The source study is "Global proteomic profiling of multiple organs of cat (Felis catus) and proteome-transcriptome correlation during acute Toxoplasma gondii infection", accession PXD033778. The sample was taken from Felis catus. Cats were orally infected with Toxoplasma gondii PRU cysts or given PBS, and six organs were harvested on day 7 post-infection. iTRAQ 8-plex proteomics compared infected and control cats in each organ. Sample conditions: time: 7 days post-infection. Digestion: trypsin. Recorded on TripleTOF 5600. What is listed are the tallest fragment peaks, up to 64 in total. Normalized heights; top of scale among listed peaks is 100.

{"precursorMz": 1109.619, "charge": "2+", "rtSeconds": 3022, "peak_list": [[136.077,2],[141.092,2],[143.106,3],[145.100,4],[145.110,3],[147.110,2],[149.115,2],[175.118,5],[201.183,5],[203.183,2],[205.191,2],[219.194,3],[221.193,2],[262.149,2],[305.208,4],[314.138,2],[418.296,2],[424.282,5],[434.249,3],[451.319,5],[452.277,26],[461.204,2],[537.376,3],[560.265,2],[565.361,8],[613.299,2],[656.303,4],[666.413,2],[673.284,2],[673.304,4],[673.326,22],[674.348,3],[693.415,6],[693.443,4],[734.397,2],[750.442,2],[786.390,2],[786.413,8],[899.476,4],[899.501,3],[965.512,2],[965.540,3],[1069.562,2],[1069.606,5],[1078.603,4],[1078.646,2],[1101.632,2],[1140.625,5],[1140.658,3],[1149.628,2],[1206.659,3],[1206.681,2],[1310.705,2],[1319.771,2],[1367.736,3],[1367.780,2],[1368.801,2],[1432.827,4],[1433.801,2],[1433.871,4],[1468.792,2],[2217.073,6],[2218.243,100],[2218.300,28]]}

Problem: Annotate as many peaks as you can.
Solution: 175.118 is y1 | 424.282 is a1 | 452.277 is b1 | 537.376 is a2 | 565.361 is b2 | 656.303 is y6-NH3 | 673.326 is y6 | 693.415 is b3 | 750.442 is b4 | 786.413 is y7 | 899.501 is y8 | 965.540 is b7 | 1069.606 is y10 | 1078.603 is b8 | 1140.625 is y11 | 1206.681 is b10 | 1319.771 is b11 | 1367.780 is y14 | 1432.827 is b12 | 1468.792 is y15 | 2218.243 is parent

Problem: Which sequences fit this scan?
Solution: {"(itraq8)-FLQGTGGIAGLLLPGSQER": "almost certain"}

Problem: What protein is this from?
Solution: Epiplakin 1 (EPPK1, A0ABI7VST6), residues 609 to 627.

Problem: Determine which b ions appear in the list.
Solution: b1, b2, b3, b4, b7, b8, b10, b11 and b12.

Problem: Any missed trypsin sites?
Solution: The peptide contains none.